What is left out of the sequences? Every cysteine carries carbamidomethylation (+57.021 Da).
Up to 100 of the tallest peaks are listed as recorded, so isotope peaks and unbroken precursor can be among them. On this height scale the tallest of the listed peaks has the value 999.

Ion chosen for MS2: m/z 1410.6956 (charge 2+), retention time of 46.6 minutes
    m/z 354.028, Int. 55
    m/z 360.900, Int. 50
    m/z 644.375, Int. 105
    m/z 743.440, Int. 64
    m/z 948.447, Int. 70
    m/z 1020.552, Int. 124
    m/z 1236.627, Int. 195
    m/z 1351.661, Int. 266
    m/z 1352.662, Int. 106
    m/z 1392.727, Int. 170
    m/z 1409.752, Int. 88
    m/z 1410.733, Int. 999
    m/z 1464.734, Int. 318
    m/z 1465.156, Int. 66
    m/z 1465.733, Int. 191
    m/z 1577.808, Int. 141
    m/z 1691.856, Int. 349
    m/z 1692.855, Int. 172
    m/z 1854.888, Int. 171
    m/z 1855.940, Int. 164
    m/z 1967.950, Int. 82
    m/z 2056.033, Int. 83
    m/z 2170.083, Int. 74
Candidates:
1. ILTYCDSLYNIIDSENYVNEILR, probability 0.90
Formula: C125H194N30O42S | Monoisotopic mass: 2819.3688 Da | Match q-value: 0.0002
Identified fragments:
y(5)	644.375
y(6)	743.440
b(8)-H2O	948.447
y(8)	1020.552
y(10)	1236.627
y(11)	1351.661
y(11) isotope	1352.662
y(12)	1464.734
y(12) isotope	1465.733
y(13)	1577.808
y(14)	1691.856
y(14) isotope	1692.855
y(15)	1854.888
y(18)	2170.083

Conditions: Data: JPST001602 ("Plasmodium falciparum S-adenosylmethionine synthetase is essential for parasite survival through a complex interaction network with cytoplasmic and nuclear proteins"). Sample conditions: organism: Plasmodium falciparum; strain: NF54; extract: streptavidin pull-down of biotinylated proteins; method: nanoLC-MS/MS Orbitrap Exploris 480 DDA positive mode. The protease here was trypsin. Precursors were fragmented using HCD.